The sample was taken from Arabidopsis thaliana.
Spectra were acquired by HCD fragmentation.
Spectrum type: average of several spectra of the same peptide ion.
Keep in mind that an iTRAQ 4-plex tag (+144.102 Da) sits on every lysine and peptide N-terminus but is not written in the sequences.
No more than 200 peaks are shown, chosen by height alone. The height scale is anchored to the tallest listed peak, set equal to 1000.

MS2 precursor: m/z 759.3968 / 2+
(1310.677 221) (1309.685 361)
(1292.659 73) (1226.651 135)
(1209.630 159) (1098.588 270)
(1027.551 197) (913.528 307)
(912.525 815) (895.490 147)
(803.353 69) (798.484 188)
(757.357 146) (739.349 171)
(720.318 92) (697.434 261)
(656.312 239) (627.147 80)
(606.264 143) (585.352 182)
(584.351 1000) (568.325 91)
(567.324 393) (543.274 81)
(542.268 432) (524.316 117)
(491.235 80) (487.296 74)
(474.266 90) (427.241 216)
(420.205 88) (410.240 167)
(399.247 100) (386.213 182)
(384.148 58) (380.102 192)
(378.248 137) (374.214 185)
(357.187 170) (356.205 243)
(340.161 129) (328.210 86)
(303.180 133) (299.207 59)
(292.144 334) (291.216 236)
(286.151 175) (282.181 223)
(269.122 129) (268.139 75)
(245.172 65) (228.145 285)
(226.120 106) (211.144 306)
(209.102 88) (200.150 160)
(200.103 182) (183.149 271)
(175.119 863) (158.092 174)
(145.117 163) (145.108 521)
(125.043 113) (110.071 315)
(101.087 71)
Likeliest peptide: M[+15.9949]QADNTLPLAQR (secure, 99%)
Mods: oxidation on M1
Elemental formula: C60[13C]3H108N19[15N]O21S
From protein: Mitochondrial dicarboxylate/tricarboxylate transporter DTC (DTC, Q9C5M0)
Protein positions: 133-144
Taxon: Arabidopsis thaliana
Order not shown by the fragments: none
Labelled peaks: 175.12 -> y1 | 303.18 -> y2 | 374.21 -> y3 | 487.30 -> y4 | 584.35 -> y5 | 697.43 -> y6 | 798.48 -> y7 | 912.53 -> y8 | 1027.55 -> y9 | 1098.59 -> y10 | 1226.65 -> y11 | 292.14 -> b1 | 420.21 -> b2 | 491.24 -> b3 | 606.26 -> b4 | 720.32 -> b5 | 158.09 -> y1-NH3 | 286.15 -> y2-NH3 | 356.21 -> y3-H2O | 357.19 -> y3-NH3 | 567.32 -> y5-NH3 | 895.49 -> y8-NH3 | 1209.63 -> y11-NH3 | 427.24 -> b3-CH4SO | 542.27 -> b4-CH4SO | 656.31 -> b5-CH4SO | 757.36 -> b6-CH4SO | 803.35 -> b6-H2O | 183.15 -> internal-LP-CO | 200.10 -> internal-QA | 211.14 -> internal-LP | 282.18 -> internal-PLA | 410.24 -> internal-PLAQ | 145.11 -> intact tag | 543.27 -> b4-CH4SO isotope | 568.33 -> y5-NH3 isotope | 585.35 -> y5 isotope | 913.53 -> y8 isotope